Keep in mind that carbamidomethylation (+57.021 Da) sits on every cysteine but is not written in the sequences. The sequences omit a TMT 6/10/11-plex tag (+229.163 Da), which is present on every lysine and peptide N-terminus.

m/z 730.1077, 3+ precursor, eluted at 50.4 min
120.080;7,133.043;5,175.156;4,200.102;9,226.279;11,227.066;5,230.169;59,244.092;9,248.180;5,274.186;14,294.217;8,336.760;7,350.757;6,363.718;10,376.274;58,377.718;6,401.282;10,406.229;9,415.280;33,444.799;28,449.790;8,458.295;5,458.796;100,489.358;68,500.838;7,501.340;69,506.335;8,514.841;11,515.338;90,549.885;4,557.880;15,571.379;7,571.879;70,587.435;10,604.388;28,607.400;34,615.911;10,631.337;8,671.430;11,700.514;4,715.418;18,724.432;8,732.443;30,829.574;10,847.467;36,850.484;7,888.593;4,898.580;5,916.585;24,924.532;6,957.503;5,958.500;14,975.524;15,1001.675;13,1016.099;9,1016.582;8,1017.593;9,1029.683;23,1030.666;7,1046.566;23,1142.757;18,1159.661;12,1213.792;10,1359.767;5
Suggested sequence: KLESILAQDQDLK
Probability correct: 99%
Competing matches: none close
Mods: only the fixed ones
Elemental formula: C89[13C]12H173N20[15N]3O29
Share of listed intensity explained: 74%
Cleavages seen: 12 of 12
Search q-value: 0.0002
Organism: Homo sapiens
Neutral mass: 2187.301 Da
Residues the ladder does not order: none
Fragment annotation: 200.10 AQ internal, 230.17 whole tag, 244.09 QD internal, 294.22 b1(2+), 350.76 b2(2+), 376.27 y1, 415.28 b3(2+), 449.79 b4-H2O(2+), 458.80 b4(2+), 489.36 y2, 506.34 b5-H2O(2+), 515.34 b5(2+), 571.88 b6(2+), 587.44 b1, 604.39 y3, 607.40 b7(2+), 671.43 b8(2+), 700.51 b2, 715.42 y4-NH3, 724.43 prec-NH3(3+), 732.44 y4, 847.47 y5, 850.48 b11(2+), 888.59 a4, 898.58 b4-H2O, 916.59 b4, 958.50 y6-NH3, 975.52 y6, 1001.68 a5, 1029.68 b5, 1046.57 y7, 1142.76 b6, 1159.66 y8, 1213.79 b7, 1359.77 y10

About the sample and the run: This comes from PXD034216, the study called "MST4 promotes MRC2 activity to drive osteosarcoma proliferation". The sample derives from Homo sapiens. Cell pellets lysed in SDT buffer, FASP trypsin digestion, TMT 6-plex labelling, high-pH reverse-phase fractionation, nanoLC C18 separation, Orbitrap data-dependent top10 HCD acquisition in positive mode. Recorded for this sample: strain: SaOS-2; material: osteosarcoma cells; tmt mix: MST4 overexpression and empty vector control, three replicates each. Protein digestion was performed with trypsin. Instrument: Orbitrap Fusion (fragmentation by HCD).